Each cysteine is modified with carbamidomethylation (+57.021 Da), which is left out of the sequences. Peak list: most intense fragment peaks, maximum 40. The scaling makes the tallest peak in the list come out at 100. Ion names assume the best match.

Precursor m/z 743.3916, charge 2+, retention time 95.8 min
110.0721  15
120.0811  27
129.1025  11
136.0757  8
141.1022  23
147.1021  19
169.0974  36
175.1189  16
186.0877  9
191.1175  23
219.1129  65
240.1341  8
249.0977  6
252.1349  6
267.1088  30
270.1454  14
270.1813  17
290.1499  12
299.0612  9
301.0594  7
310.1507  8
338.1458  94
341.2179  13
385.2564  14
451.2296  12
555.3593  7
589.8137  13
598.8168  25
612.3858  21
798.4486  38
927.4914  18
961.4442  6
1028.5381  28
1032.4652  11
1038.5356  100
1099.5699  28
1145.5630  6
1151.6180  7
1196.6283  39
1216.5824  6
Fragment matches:
ion	m/z
immonium F	120.0811
internal AP-CO	141.1022
internal AP	169.0974
y1	175.1189
a2	191.1175
b2	219.1129
internal AAP	240.1341
internal PAT-H2O	252.1349
internal PAT	270.1454
b3	290.1499
y3	385.2564
y5	555.3593
y12-H2O(2+)	589.8137
y12(2+)	598.8168
y6	612.3858
y8	798.4486
y9	927.4914
y10	1028.5381
y11	1099.5699
y12	1196.6283
Assignment: FAAPATEGEGGLPIR (prob. 99%)
PTMs: none
Formula: C66H104N18O21
Precursor error: +4.2 ppm
Matched intensity: 54%
From protein: Uncharacterized protein (CHLRE_03g205697v5, A0A2K3DZT4)
Protein positions: 214-228
Order taken from the database: F1-A2, G8-E9, G11-L12, P13-I14

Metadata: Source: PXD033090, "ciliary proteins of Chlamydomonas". The material is from Chlamydomonas reinhardtii. Sample details: strain: 21gr (CC-1690, mt+); genotype: wild type; material: cilia. The enzyme used for digestion was trypsin. The mass spectrometer used was Q Exactive HF, with HCD as the fragmentation method.